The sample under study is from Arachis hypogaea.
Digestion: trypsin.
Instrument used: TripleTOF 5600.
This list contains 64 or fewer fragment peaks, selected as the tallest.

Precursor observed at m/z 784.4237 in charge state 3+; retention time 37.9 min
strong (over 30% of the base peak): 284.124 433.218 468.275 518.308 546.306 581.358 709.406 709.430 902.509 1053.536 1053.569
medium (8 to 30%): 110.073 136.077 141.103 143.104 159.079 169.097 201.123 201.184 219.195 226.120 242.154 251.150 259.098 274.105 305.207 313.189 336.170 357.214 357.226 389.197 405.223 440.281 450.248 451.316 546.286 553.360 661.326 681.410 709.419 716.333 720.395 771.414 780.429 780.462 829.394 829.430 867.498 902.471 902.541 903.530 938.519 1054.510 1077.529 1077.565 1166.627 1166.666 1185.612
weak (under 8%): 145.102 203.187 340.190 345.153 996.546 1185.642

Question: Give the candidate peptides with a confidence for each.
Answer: [iTRAQ8plex]-YLQASADIPADPPTHLPQI (prob. 0.99)

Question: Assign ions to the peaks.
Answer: 468.28 [b1], 1053.54 [b7], 546.31 [internal-PPTHL], 902.51 [y8], 581.36 [b2], 433.22 [internal-PPTH], 284.12 [internal-PAD], 357.21 [y3], 780.46 [b4], 440.28 [a1], 867.50 [b5], 274.11 [internal-SAD], 1166.63 [b8], 110.07 [immonium H], 553.36 [a2], 1185.61 [y11], 709.42 [b3], 938.52 [b6], 136.08 [immonium Y], 313.19 [internal-LQA], 340.19 [y3-NH3]

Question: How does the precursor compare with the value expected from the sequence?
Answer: The deviation from the calculated m/z of 784.4231 is +0.7 ppm.